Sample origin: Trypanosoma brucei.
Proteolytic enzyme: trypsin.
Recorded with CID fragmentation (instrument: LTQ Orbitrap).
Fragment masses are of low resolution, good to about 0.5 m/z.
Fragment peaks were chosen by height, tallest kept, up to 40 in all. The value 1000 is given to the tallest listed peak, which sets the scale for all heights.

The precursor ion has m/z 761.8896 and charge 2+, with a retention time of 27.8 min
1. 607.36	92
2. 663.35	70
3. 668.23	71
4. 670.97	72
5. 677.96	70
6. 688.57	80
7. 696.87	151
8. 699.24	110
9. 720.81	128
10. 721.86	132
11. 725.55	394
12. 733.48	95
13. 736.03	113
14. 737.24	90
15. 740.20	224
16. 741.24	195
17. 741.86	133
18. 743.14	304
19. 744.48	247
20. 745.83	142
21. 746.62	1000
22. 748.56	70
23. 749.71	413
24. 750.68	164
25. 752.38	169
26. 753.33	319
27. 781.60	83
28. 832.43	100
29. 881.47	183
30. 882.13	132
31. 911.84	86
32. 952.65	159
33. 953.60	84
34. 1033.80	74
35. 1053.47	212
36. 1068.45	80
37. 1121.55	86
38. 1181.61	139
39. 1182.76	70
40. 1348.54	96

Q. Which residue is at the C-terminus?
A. R, arginine.

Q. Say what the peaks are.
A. {"y6": 668.23, "y7": 725.55, "y9": 881.47, "y10": 952.65, "y11": 1053.47, "y12": 1181.61, "y15(2+)": 733.48, "b8": 699.24, "b12": 1121.55, "b15": 1348.54, "precursor-H2O(2+)": 753.33, "y10 13C": 953.60, "y12 13C": 1182.76}

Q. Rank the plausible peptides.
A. GGQVQTAGVGHEGAVR
ID confidence: very strong

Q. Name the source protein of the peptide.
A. Pre-mRNA-processing factor 19 (30J2.70, Q585U7), residues 231 to 246.

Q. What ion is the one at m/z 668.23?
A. The m/z 668.23 peak is y6, meaning the last 6 residues (HEGAVR), charge 1+.